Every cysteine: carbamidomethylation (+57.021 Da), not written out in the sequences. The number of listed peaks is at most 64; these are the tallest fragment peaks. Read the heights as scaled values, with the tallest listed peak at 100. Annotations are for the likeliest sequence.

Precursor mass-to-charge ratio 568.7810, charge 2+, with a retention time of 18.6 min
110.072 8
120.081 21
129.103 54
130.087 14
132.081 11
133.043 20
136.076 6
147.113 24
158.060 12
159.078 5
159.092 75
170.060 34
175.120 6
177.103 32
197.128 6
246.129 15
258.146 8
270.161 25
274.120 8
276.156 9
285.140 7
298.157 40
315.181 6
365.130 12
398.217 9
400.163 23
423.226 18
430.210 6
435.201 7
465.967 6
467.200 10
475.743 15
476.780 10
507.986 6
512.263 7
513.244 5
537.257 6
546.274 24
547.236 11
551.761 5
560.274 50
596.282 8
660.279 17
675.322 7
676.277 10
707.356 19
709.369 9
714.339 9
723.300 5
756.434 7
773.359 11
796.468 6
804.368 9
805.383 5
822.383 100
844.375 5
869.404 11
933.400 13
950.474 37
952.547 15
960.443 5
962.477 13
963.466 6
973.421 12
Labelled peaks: 147.113 (y1 +K) | 276.156 (y2 +E) | 423.226 (y3 +F) | 560.274 (y4 +H) | 707.356 (y5 +F) | 822.383 (y6 +D) | 950.474 (y7 +K) | 475.743 (y7++) | 315.181 (b2 +WK) | 430.210 (b3 +D) | 714.339 (b5 +FH) | 129.103 (y1-H2O) | 130.087 (y1-NH3) | 258.146 (y2-H2O) | 804.368 (y6-H2O) | 298.157 (b2-NH3) | 844.375 (b6-NH3) | 973.421 (b7-NH3) | 400.163 (int DFH) | 547.236 (int DFHF) | 110.072 (immonium H) | 120.081 (immonium F) | 159.092 (immonium W)
Top candidate: WKDFHFEK - near certain
Molecular formula: C56H73N13O13 | Theoretical neutral mass: 1135.5451 Da | Error: +2.1 ppm | Share of listed intensity explained: 57% | Bond coverage: 7 of 7 | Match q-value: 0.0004 | Organism: Homo sapiens | Residues the ladder does not order: none

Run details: Origin (species): Homo sapiens. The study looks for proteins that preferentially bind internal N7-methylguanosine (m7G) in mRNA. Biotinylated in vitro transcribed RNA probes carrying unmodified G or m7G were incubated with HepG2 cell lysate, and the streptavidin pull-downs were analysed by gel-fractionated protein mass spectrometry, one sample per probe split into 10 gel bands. The sample: strain: HepG2; material: cell lysate; extract: biotinylated RNA probe streptavidin pull-down; fraction: gel band 03. Proteins were proteolysed with trypsin. Mass spectrometer: Orbitrap Fusion Lumos.